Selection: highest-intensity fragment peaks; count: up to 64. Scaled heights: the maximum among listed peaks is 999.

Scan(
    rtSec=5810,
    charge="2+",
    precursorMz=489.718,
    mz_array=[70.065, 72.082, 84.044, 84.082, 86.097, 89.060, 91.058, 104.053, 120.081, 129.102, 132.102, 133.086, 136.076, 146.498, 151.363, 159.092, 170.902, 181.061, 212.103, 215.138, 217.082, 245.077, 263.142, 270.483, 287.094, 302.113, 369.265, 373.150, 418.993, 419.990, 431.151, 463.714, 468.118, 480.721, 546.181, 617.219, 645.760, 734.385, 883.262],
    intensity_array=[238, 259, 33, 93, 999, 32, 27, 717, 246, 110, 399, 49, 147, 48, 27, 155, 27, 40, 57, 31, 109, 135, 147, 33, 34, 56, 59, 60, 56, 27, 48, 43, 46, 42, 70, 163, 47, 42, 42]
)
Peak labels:
L/I immonium	86.097
M immonium	104.053
y(1)	132.102
V immonium	72.082
b(5)	617.219
W immonium	159.092
y(2)	263.142
b(2)	245.077
a(2)	217.082
b(4)	546.181
int WDA	373.150
int WD	302.113
b(3)	431.151
E-H2O immonium	84.044
Putative IDs:
* DEWDAVML - high, 95%
Formula: C43H63N9O15S
Calculated monoisotopic mass: 977.4164 Da
Share of listed intensity explained: 67%
Cleavages seen: 6 of 7
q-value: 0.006
Protein: Pre-mRNA-processing factor 19 (PRPF19, Q9UMS4)
Position in protein: 80-87
Species: Homo sapiens
Order not fixed by the main ion series: D1-E2

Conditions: The sample was obtained from Homo sapiens. Experimental condition: extract: MHC class I immunoprecipitated peptides. Prep note: protease digestion skipped. The data come from orbitrap.